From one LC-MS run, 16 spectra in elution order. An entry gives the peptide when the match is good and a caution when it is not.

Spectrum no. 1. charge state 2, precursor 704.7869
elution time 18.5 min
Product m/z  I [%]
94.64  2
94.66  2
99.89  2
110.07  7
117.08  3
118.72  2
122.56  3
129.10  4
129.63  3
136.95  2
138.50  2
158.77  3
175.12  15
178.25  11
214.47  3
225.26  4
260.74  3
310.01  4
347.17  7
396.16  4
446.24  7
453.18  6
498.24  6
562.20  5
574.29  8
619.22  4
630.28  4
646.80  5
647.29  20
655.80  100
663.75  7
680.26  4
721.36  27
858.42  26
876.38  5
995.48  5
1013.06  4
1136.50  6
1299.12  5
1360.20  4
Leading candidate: not identified

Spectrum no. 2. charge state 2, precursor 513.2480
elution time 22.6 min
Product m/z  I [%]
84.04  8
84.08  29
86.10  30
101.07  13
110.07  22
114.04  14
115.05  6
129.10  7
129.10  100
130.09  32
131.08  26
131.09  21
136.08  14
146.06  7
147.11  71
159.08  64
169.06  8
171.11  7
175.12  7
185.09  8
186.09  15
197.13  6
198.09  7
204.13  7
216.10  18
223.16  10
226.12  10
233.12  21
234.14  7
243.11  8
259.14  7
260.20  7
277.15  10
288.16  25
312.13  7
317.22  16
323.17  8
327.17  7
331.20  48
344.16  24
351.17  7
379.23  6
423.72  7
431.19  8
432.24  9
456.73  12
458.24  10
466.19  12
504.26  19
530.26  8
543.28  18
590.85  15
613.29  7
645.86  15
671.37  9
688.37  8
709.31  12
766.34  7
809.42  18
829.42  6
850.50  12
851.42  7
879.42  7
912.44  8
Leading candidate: no peptide assigned

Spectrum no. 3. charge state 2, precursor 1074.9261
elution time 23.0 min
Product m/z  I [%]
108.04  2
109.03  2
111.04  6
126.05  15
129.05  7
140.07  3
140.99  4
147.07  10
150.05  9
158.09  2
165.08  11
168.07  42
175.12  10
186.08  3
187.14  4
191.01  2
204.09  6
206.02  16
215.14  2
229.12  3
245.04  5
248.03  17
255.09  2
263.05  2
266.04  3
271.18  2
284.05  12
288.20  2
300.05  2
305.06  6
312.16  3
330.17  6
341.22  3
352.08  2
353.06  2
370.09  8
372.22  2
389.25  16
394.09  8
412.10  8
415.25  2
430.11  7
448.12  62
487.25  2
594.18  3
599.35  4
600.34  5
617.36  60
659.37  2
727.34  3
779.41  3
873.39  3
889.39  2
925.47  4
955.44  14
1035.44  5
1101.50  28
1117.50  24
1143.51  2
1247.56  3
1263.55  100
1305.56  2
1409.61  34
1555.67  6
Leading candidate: no peptide assigned

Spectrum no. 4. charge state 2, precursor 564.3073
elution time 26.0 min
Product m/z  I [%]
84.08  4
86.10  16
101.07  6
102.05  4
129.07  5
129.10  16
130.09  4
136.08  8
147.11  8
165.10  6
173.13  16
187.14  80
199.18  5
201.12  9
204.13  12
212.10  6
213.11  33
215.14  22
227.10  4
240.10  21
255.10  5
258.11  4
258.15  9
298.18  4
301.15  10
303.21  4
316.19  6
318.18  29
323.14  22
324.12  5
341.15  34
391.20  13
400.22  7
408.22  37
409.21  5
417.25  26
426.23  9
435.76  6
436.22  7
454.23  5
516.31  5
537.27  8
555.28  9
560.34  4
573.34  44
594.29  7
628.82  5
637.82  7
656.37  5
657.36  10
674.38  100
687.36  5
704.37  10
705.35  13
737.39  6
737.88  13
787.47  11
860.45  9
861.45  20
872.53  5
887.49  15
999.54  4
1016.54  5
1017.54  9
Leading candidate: QATGISYIFK
Match confidence: tentative
Peaks accounted for:
| m/z | ion |
|---|---|
| 341.15 | b4-NH3+ |
| 86.10 | imm(L/I) |
| 129.10 | y1-H2O+ |
| 657.36 | y5+ |
| 301.15 | b3+ |
| 136.08 | imm(Y) |
| 147.11 | y1+ |
| 101.07 | a1+ |
| 454.23 | b5-NH3+ |
| 999.54 | y9+ |
| 130.09 | y1-NH3+ |
| 84.08 | imm(K-NH3) |

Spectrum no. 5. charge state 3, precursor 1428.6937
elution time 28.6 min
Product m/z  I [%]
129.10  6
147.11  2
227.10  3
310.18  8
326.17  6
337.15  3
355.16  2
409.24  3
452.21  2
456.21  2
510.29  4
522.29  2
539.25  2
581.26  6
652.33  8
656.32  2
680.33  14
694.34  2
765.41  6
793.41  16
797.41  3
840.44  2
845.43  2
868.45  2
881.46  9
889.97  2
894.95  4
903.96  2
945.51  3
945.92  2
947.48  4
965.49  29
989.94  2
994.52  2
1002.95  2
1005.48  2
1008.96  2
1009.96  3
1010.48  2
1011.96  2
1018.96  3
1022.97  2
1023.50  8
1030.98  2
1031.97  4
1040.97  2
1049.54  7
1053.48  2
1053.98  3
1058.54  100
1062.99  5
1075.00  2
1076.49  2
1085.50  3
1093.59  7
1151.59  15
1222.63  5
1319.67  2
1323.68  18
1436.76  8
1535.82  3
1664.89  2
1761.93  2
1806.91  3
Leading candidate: unknown

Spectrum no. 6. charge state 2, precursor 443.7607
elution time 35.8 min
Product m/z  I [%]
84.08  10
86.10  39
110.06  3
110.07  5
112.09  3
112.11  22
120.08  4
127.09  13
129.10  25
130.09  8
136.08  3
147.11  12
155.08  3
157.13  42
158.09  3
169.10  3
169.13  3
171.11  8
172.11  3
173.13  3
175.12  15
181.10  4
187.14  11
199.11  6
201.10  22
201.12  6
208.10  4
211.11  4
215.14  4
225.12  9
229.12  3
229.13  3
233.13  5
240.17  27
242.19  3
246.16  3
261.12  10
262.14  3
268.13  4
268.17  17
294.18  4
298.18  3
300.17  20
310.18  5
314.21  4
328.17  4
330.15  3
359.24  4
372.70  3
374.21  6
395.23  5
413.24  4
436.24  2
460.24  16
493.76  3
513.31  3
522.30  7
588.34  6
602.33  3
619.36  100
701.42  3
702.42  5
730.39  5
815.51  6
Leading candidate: none found

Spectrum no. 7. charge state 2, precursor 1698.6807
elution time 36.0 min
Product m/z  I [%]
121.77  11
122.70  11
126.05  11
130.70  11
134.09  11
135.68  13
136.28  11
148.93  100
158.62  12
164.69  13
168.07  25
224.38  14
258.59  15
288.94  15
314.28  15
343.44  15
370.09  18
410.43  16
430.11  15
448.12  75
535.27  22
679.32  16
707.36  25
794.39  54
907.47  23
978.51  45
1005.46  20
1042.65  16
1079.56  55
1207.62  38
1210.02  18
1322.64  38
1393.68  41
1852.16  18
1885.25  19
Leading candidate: unknown

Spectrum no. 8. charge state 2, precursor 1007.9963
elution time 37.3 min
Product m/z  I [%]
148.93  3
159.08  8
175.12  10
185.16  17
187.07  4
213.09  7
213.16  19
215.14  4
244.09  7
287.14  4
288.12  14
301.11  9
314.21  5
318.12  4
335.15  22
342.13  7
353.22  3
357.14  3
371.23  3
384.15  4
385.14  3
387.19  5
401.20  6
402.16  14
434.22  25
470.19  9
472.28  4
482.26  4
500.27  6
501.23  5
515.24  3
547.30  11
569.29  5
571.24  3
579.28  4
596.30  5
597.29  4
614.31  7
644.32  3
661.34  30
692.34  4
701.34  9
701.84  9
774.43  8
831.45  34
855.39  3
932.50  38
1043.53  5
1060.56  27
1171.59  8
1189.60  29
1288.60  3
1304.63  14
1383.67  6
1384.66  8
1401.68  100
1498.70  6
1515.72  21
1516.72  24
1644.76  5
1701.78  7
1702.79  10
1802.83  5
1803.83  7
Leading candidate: none found

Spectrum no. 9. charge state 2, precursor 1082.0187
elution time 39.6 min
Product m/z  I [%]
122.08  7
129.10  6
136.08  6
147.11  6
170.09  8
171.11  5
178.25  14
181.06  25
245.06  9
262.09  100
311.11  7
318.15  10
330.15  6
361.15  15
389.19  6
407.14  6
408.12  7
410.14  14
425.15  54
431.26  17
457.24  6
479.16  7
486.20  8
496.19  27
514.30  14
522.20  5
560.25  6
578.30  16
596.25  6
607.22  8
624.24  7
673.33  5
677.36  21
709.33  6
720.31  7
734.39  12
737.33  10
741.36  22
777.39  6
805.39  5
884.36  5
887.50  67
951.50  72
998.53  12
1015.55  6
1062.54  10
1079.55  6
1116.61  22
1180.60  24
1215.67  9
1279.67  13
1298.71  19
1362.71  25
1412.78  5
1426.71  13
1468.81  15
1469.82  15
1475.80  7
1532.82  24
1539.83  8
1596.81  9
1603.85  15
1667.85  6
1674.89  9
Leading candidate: not identified

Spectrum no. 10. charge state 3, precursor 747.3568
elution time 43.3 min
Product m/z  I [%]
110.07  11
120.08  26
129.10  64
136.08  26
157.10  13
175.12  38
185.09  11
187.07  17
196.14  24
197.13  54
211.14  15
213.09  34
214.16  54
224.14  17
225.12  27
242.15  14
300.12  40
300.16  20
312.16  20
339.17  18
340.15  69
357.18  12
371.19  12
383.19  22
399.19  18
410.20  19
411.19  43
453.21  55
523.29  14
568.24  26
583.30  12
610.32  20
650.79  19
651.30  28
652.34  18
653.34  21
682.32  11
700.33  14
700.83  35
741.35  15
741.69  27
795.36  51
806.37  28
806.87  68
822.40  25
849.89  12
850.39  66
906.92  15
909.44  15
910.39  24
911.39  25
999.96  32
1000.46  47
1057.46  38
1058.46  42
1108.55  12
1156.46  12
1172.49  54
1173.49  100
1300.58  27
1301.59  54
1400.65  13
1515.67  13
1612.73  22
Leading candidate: none found
Seems to contain ions of: QLDALSPDVKDFDNLDYDR/3 at m/z 747.02, with y1+ 175.12, b2+ 242.15, b3+ 357.18, y3+ 453.21, y4+ 568.24, y6+ 795.36, y7+ 910.39, y8+ 1057.46, y9+ 1172.49, y10+ 1300.58

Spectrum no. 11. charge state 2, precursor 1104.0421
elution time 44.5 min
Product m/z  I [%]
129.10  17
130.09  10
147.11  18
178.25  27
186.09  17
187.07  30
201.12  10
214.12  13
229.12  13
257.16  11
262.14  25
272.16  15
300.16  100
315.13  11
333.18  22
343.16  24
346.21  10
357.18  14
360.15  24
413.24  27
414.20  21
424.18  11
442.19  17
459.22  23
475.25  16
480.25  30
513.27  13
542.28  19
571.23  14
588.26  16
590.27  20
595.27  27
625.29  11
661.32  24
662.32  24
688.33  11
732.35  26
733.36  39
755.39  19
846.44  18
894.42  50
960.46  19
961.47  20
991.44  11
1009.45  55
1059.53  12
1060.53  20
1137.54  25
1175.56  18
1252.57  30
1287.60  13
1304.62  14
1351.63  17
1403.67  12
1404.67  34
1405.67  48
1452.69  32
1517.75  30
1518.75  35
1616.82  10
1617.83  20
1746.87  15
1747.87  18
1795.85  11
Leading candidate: unidentified

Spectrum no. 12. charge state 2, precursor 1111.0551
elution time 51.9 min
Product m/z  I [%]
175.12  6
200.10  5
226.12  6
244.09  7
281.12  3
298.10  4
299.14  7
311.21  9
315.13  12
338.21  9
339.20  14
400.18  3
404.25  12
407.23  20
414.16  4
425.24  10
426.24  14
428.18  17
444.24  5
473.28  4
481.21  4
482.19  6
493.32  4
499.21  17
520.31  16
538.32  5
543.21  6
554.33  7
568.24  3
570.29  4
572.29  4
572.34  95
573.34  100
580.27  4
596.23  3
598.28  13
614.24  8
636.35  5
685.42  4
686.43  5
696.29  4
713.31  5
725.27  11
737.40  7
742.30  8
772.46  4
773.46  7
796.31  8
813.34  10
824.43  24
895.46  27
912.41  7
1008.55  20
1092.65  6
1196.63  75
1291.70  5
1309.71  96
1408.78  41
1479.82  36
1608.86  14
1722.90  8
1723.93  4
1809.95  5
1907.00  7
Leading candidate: no confident match

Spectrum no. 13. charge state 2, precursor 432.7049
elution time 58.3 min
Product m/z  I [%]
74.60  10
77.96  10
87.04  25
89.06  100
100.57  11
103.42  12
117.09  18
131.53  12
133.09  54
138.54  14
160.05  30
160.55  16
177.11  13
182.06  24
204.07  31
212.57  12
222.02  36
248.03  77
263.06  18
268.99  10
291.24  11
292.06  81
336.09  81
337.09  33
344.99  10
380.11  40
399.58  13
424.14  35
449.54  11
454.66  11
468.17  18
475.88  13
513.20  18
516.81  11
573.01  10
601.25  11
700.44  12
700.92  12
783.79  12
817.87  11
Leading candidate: no confident match

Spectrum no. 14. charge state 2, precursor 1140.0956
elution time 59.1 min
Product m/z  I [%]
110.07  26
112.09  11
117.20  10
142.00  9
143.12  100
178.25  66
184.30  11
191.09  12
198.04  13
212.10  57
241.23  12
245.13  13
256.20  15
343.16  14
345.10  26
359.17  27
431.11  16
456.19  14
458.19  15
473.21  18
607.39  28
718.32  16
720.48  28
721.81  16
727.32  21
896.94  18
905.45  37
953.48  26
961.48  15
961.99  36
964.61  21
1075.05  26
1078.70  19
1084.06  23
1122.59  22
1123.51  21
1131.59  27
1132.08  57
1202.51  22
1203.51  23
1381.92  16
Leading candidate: not identified

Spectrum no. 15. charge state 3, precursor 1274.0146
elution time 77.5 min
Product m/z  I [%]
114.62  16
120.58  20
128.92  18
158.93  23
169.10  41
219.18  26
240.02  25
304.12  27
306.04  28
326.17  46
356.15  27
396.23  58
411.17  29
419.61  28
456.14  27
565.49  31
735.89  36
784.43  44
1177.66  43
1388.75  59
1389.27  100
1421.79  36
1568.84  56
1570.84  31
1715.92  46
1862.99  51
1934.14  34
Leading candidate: no reliable match

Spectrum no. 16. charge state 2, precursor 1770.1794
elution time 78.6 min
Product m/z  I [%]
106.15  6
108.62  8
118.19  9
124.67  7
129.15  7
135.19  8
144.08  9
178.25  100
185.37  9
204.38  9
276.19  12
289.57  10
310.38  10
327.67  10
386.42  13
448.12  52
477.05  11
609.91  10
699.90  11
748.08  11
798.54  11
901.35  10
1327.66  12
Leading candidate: none found

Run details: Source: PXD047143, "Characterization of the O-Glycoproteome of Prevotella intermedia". Material from Prevotella intermedia ATCC 25611 = DSM 20706 was analysed. Conditions of this sample: strain: ATCC 25611. The peptides come from proteins digested with trypsin. The measurements were made on Orbitrap Fusion Lumos.